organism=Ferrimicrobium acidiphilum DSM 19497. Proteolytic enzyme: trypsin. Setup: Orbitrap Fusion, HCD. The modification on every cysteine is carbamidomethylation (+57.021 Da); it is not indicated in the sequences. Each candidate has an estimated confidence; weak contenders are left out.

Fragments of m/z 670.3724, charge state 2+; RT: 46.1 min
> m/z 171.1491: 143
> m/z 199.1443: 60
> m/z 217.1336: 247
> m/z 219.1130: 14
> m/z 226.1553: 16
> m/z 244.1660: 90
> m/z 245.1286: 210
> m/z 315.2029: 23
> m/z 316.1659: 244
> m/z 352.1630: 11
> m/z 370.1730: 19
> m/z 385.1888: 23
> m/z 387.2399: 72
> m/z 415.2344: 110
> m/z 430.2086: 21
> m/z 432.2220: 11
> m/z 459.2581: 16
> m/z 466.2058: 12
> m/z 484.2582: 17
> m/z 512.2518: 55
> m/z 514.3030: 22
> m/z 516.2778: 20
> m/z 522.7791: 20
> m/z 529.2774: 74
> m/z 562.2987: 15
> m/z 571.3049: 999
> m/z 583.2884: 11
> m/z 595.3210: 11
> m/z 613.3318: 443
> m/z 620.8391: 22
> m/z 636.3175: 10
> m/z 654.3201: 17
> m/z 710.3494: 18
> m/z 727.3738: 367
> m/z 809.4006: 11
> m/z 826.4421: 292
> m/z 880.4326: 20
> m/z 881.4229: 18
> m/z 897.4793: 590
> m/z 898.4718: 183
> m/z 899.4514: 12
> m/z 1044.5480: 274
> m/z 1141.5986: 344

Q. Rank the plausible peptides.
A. VVPFAVNPGGSAPK 99%

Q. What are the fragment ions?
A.
| m/z | ion |
|---|---|
| 171.1491 | a(2) |
| 199.1443 | b(2) |
| 217.1336 | PF-CO internal |
| 219.1130 | FA internal |
| 226.1553 | y(2)-H2O |
| 244.1660 | y(2) |
| 245.1286 | PF internal |
| 315.2029 | y(3) |
| 316.1659 | PFA internal |
| 370.1730 | PGGSA internal |
| 415.2344 | VPFA internal |
| 432.2220 | FAVN internal |
| 459.2581 | y(5) |
| 514.3030 | b(5) |
| 516.2778 | y(6) |
| 522.7791 | y(11)²⁺ |
| 529.2774 | PFAVN internal |
| 562.2987 | y(12)-H2O²⁺ |
| 571.3049 | y(12)²⁺ |
| 595.3210 | y(7)-H2O |
| 613.3318 | y(7) |
| 620.8391 | y(13)²⁺ |
| 710.3494 | y(8)-NH3 |
| 727.3738 | y(8) |
| 826.4421 | y(9) |
| 897.4793 | y(10) |
| 1044.5480 | y(11) |
| 1141.5986 | y(12) |